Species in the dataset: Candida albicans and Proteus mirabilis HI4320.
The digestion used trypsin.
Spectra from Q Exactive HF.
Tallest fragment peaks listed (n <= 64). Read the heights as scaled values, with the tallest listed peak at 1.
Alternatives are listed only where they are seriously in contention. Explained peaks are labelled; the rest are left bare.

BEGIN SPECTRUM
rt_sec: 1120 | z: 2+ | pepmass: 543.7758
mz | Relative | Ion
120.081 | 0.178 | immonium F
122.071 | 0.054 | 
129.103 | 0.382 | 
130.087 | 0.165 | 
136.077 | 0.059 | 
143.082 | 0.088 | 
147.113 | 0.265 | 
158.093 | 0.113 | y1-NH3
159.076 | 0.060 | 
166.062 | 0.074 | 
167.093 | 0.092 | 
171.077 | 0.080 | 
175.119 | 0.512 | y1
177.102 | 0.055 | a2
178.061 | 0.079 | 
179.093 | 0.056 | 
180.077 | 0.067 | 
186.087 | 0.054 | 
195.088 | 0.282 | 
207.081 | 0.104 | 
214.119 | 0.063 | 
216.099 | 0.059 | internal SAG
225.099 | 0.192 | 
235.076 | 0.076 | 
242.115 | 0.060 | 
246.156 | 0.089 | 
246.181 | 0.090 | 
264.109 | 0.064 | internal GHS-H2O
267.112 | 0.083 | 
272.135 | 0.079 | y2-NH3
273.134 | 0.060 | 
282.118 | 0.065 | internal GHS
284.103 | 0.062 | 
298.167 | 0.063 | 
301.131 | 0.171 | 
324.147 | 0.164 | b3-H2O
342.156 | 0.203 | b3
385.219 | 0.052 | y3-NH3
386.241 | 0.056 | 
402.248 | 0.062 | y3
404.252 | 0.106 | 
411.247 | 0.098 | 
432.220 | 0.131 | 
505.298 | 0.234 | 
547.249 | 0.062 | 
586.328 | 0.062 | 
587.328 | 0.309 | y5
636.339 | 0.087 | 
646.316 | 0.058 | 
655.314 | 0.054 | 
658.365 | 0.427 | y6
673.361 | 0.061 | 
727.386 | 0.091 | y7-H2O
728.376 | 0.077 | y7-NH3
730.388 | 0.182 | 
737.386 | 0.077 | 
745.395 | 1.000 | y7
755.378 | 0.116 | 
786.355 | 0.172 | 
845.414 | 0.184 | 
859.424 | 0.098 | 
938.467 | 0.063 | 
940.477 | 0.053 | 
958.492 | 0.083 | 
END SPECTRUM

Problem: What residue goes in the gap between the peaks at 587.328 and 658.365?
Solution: The spacing of 71.037 matches alanine (A), whose residue mass is 71.037.

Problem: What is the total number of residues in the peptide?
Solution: Its length is 10 residues.

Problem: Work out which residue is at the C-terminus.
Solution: Residue: arginine (R).

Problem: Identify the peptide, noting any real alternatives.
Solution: FGHSAGQLNR
Confidence: near certain, 99%
Probable co-eluting peptide: M[+15.9949]SNTMTGTVK/2 at m/z 543.25, with y1 147.11, b2 235.08, y2 246.18, y4 404.25, y5 505.30, y6 636.34, y7 737.39, y9 938.47